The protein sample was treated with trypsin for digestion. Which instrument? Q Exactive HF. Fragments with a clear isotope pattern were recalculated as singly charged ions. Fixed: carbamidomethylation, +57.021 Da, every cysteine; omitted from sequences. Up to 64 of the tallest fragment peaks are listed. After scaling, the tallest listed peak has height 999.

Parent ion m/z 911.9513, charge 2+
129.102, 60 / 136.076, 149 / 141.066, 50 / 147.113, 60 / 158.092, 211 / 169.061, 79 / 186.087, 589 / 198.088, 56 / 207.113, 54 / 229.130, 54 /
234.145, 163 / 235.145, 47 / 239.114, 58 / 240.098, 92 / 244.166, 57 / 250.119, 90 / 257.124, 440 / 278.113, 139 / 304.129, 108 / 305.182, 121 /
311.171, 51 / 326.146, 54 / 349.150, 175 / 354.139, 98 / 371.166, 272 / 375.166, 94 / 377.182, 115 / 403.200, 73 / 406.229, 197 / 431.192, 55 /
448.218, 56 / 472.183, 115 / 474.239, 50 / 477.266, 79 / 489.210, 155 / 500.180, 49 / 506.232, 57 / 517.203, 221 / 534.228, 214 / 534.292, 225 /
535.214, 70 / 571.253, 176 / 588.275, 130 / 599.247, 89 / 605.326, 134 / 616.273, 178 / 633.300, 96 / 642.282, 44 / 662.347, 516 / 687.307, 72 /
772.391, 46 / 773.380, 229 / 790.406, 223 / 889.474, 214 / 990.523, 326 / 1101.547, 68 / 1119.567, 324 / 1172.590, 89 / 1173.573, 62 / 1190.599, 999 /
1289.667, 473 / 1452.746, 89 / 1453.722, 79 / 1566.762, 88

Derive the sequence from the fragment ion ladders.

The precursor appears at m/z 911.9513 with charge 2+; its neutral mass is 1821.888 Da.

The y series goes from the C-terminus, and its starting value is water plus a proton (19.018):
y1 147.113: +128.095 = K
y2 234.145: +87.032 = S
y3 305.182: +71.037 = A
y4 406.229: +101.047 = T
y5 477.266: +71.037 = A
y6 534.292: +57.026 = G
y7 605.326: +71.034 = A
y8 662.347: +57.021 = G
y9 790.406: +128.059 = Q
y10 889.474: +99.068 = V
y11 990.523: +101.049 = T
y12 1119.567: +129.044 = E
y13 1190.599: +71.032 = A
y14 1289.667: +99.068 = V
y15 1452.746: +163.079 = Y
Final y -> MH+: 370.15 = a stretch that the mass alone does not identify

b ions, from the N-terminus, starting at a proton (1.007):
b2 186.087: +185.080 = tentatively A + N, or G + Q, order unknown
b3 257.124: +71.037 = A
b4 371.166: +114.042 = N
b5 534.228: +163.062 = Y
b6 633.300: +99.072 = V

Putting the steps together: [185.080 Da]ANYVAETVQGAGATASK. This is not a full sequence.

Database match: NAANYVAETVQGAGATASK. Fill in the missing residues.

185.080: NA, 185.080 by calculation
Its calculated mass is 1821.886 Da, and the precursor gives 1821.888.

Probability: 99%
Assignments: 1190.60 y13+ | 186.09 b2+ | 662.35 y8+ | 1289.67 y14+ | 257.12 b3+ | 990.52 y11+ | 1119.57 y12+ | 371.17 b4+ | 773.38 y9-NH3+ | 534.29 y6+ | 790.41 y9+ | 517.20 b5-NH3+ | 889.47 y10+ | 534.23 b5+ | 158.09 a2+ | 406.23 y4+ | 616.27 b6-NH3+ | 349.15 int ANY | 234.15 y2+ | 136.08 immonium Y | 278.11 int NY | 605.33 y7+ | 305.18 y3+ | 377.18 int NYV | 354.14 b4-NH3+ | 633.30 b6+ | 240.10 b3-NH3+ | 250.12 int NY-CO | 1452.75 y15+ | 1172.59 y13-H2O+ | 169.06 b2-NH3+ | 477.27 y5+ | 687.31 b7-NH3+ | 1101.55 y12-H2O+ | 1173.57 y13-NH3+ | 129.10 y1-H2O+ | 147.11 y1+ | 239.11 b3-H2O+ | 506.23 a5+ | 448.22 int ANYV | 229.13 a3+ | 772.39 y9-H2O+